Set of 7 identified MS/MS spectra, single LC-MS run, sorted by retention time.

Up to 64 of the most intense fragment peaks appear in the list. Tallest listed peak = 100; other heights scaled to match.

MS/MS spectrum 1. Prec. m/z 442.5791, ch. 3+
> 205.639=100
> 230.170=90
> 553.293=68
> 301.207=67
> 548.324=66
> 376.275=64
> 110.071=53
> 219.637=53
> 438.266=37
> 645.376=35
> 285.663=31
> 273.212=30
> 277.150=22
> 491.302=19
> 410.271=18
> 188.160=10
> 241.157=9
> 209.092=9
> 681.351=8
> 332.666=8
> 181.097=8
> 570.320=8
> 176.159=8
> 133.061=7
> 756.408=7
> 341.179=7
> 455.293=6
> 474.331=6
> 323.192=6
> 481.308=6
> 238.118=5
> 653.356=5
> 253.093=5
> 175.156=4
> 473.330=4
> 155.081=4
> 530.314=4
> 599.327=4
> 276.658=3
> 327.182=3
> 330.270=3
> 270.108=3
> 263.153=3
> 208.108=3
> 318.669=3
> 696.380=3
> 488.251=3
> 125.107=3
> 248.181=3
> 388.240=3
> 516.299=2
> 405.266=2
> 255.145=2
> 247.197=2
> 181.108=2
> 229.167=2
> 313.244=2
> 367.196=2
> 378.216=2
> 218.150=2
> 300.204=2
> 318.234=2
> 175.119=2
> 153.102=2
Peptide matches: {"(tmt)-AHDQPGDK(tmt)": "confident, 99%"}
Chemical formula: C51[13C]8H94N14[15N]2O18 | Explained intensity: 70% | Precursor neutral mass: 1324.715 Da
Peak labels: 110.071 is H immonium | 155.081 is internal-PG | 219.637 is b_2^2 | 230.170 is cleaved tag | 253.093 is internal-HD | 270.108 is internal-PGD | 273.212 is a_1 | 277.150 is b_3^2 | 301.207 is b_1 | 323.192 is y_4^2 | 332.666 is b_4-NH3^2 | 341.179 is b_4^2 | 376.275 is y_1 | 378.216 is y_5-H2O^2 | 410.271 is a_2 | 438.266 is b_2 | 491.302 is y_2 | 530.314 is y_3-H2O | 548.324 is y_3 | 553.293 is b_3 | 645.376 is y_4 | 653.356 is a_4 | 681.351 is b_4 | 756.408 is y_5-NH3

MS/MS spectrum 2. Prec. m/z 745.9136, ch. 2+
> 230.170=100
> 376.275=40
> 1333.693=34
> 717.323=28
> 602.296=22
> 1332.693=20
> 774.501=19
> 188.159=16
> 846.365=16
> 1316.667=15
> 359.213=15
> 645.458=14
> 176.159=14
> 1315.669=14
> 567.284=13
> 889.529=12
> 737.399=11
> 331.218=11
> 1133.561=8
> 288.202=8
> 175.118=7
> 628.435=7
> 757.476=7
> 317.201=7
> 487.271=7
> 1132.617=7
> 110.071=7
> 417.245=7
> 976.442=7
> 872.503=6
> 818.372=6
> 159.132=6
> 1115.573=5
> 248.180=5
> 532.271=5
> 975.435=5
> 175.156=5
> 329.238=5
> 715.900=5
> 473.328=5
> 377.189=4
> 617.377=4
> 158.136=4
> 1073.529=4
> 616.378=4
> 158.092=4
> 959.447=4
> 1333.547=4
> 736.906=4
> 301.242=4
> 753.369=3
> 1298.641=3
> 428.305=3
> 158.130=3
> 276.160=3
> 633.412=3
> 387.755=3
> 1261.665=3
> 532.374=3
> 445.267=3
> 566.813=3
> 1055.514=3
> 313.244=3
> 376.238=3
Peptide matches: {"(tmt)-EQDDELRK(tmt)": "confident, 99%"}
Chemical formula: C57[13C]8H109N15[15N]2O22 | Explained intensity: 55% | Precursor neutral mass: 1489.813 Da
Peak labels: 230.170 is cleaved tag | 331.218 is a_1 | 359.213 is b_1 | 376.275 is y_1 | 387.755 is y_4^2 | 445.267 is y_5^2 | 487.271 is b_2 | 532.374 is y_2 | 566.813 is y_7^2 | 602.296 is b_3 | 628.435 is y_3-NH3 | 645.458 is y_3 | 717.323 is b_4 | 736.906 is precursor-H2O^2 | 737.399 is precursor-NH3^2 | 757.476 is y_4-NH3 | 774.501 is y_4 | 818.372 is a_5 | 846.365 is b_5 | 872.503 is y_5-NH3 | 889.529 is y_5 | 959.447 is b_6 | 1132.617 is y_7

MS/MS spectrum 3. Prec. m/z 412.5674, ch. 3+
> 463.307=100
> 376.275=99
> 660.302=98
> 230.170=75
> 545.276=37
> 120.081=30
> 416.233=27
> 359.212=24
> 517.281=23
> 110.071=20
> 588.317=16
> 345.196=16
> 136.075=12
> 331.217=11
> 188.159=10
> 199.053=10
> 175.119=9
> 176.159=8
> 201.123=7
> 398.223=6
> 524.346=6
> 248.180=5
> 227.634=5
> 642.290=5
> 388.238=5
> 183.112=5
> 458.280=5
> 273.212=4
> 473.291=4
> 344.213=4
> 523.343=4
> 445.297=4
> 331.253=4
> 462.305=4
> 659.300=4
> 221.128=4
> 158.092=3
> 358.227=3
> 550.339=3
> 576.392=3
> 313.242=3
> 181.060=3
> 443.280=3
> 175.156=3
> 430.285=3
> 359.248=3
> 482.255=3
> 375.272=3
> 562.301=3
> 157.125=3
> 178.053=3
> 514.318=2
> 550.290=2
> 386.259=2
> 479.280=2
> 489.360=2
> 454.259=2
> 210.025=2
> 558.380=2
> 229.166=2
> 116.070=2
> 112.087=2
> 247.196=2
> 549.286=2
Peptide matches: {"(tmt)-EGEDLSK(tmt)": "confident, 99%"}
Chemical formula: C47[13C]8H92N10[15N]2O19 | Explained intensity: 68% | Precursor neutral mass: 1234.680 Da
Peak labels: 183.112 is internal-LS-H2O | 201.123 is internal-LS | 230.170 is cleaved tag | 331.217 is a_1 | 359.212 is b_1 | 359.248 is y_1-NH3 | 376.275 is y_1 | 388.238 is a_2 | 398.223 is b_2-H2O | 416.233 is b_2 | 445.297 is y_2-H2O | 463.307 is y_2 | 517.281 is a_3 | 545.276 is b_3 | 558.380 is y_3-H2O | 576.392 is y_3 | 642.290 is b_4-H2O | 660.302 is b_4

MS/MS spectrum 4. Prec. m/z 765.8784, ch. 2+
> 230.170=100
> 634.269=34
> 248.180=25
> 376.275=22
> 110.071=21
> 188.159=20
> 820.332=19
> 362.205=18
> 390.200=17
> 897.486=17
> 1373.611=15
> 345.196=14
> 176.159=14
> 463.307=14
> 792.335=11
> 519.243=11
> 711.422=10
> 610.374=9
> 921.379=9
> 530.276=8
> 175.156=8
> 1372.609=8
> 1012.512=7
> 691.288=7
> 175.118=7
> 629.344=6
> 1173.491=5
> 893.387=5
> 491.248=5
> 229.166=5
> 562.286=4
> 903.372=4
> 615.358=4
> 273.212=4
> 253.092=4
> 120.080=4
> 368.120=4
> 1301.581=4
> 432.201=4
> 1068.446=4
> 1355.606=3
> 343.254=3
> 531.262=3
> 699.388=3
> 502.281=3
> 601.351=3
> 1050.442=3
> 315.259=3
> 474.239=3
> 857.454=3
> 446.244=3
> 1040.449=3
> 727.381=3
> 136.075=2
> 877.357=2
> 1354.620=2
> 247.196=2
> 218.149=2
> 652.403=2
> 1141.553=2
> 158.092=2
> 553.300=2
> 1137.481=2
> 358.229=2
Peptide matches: {"(tmt)-C(cam)EDGETFSK(tmt)": "confident, 99%"}
Chemical formula: C59[13C]8H105N13[15N]2O23S | Explained intensity: 58% | Precursor neutral mass: 1529.742 Da
Peak labels: 120.080 is F immonium | 230.170 is cleaved tag | 362.205 is a_1 | 376.275 is y_1 | 390.200 is b_1 | 463.307 is y_2 | 491.248 is a_2 | 519.243 is b_2 | 610.374 is y_3 | 634.269 is b_3 | 691.288 is b_4 | 711.422 is y_4 | 792.335 is a_5 | 820.332 is b_5 | 893.387 is a_6 | 897.486 is y_6 | 903.372 is b_6-H2O | 921.379 is b_6 | 1012.512 is y_7 | 1040.449 is a_7 | 1050.442 is b_7-H2O | 1068.446 is b_7 | 1141.553 is y_8

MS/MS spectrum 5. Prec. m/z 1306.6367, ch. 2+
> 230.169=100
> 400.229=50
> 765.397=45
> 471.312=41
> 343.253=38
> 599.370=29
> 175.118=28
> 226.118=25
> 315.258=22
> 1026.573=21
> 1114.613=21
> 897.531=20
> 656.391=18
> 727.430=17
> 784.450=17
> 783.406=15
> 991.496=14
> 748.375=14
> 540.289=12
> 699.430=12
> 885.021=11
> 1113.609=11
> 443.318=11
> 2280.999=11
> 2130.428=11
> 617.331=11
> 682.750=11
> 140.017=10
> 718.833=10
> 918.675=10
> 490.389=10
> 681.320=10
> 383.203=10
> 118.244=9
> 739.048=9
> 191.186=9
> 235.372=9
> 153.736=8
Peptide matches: {"(tmt)-LQQGAGLESPQGQPEPGAAS(ph)PQR": "confident, 99%"}
Chemical formula: C104[13C]4H176N32[15N]O40P | Explained intensity: 73% | Precursor neutral mass: 2611.259 Da
Peak labels: 175.118 is y_1 | 226.118 is internal-PQ | 230.169 is cleaved tag | 315.258 is a_1 | 343.253 is b_1 | 383.203 is y_3-NH3 | 400.229 is y_3 | 443.318 is a_2 | 471.312 is b_2 | 540.289 is y_5-H3PO4 | 599.370 is b_3 | 656.391 is b_4 | 699.430 is a_5 | 727.430 is b_5 | 765.397 is y_8-H3PO4 | 784.450 is b_6 | 897.531 is b_7 | 991.496 is y_10-H3PO4 | 1026.573 is b_8 | 1113.609 is b_9

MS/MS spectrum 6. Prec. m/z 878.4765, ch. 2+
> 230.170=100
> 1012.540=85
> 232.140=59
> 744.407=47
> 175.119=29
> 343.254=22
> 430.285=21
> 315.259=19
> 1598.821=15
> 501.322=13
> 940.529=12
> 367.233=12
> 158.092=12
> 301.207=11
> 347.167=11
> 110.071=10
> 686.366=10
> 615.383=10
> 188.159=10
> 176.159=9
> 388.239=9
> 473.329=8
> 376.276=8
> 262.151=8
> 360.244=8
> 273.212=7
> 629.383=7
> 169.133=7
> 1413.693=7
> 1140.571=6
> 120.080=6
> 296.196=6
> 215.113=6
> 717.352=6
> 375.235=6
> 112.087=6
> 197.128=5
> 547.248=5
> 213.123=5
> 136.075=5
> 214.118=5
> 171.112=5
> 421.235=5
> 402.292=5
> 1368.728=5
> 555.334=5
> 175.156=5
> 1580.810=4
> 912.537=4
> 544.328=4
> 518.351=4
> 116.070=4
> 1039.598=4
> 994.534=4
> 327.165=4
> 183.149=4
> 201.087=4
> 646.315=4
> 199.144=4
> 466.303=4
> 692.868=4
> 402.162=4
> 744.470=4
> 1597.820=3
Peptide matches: {"(tmt)-LSAQDPVVAVAEDGR": "confident, 99%"}
Chemical formula: C72[13C]4H127N20[15N]O26 | Explained intensity: 73% | Precursor neutral mass: 1754.938 Da
Peak labels: 112.087 is R-NH3 immonium | 158.092 is y_1-NH3 | 169.133 is internal-PV-CO | 171.112 is internal-VA | 175.119 is y_1 | 197.128 is internal-PV | 199.144 is internal-VV | 201.087 is internal-AE | 215.113 is y_2-NH3 | 230.170 is cleaved tag | 232.140 is y_2 | 296.196 is internal-PVV | 315.259 is a_1 | 343.254 is b_1 | 347.167 is y_3 | 367.233 is internal-PVVA | 402.162 is internal-SAQD | 402.292 is a_2 | 430.285 is b_2 | 466.303 is internal-PVVAV | 473.329 is a_3 | 501.322 is b_3 | 547.248 is y_5 | 629.383 is b_4 | 646.315 is y_6 | 717.352 is y_7 | 744.407 is b_5 | 912.537 is a_7 | 940.529 is b_7 | 994.534 is y_10-H2O | 1012.540 is y_10 | 1039.598 is b_8 | 1413.693 is y_14

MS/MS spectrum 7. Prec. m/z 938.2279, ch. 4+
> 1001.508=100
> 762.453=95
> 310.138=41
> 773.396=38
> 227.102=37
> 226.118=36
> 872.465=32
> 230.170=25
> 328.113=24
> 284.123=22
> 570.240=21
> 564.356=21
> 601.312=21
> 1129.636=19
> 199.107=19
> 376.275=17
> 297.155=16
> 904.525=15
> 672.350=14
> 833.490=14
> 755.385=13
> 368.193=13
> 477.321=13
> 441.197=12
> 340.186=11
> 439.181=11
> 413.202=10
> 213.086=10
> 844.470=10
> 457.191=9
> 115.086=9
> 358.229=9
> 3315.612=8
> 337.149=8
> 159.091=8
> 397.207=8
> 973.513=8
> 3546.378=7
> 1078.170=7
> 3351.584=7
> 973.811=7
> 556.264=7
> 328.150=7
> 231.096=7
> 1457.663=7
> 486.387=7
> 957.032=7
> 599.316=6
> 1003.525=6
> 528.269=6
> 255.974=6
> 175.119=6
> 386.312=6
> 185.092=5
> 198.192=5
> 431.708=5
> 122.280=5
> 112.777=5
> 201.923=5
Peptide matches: {"(tmt)-QQDATVEPETEVVGPELPDDLEPQAAPTSTK(tmt)": "probable, 90%"}
Chemical formula: C156[13C]8H263N37[15N]2O60 | Explained intensity: 82% | Precursor neutral mass: 3748.882 Da
Peak labels: 185.092 is internal-PD-CO | 199.107 is internal-PT | 213.086 is internal-PD | 226.118 is internal-PQ | 227.102 is internal-EP | 230.170 is cleaved tag | 231.096 is internal-ET | 284.123 is internal-GPE | 297.155 is internal-PQA | 310.138 is internal-PET-H2O | 328.113 is internal-PDD | 328.150 is internal-PET | 340.186 is internal-PEL | 358.229 is b_1 | 368.193 is internal-PQAA | 376.275 is y_1 | 397.207 is internal-GPEL | 441.197 is internal-LPDD | 457.191 is internal-EPET | 477.321 is y_2 | 556.264 is internal-PETEV | 564.356 is y_3 | 570.240 is internal-PDDLE | 601.312 is b_3 | 672.350 is b_4 | 755.385 is b_5-H2O | 762.453 is y_5 | 773.396 is b_5 | 833.490 is y_6 | 844.470 is a_6 | 872.465 is b_6 | 904.525 is y_7 | 973.513 is a_7 | 1001.508 is b_7 | 1129.636 is y_9

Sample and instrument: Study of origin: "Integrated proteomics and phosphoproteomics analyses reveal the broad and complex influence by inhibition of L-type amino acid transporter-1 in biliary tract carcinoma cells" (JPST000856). Taxonomy: Homo sapiens. The sample: strain: KKU-213; material: biliary tract cancer cells; extract: whole proteome. Proteins were subjected to digestion with trypsin. Data were collected on Q Exactive.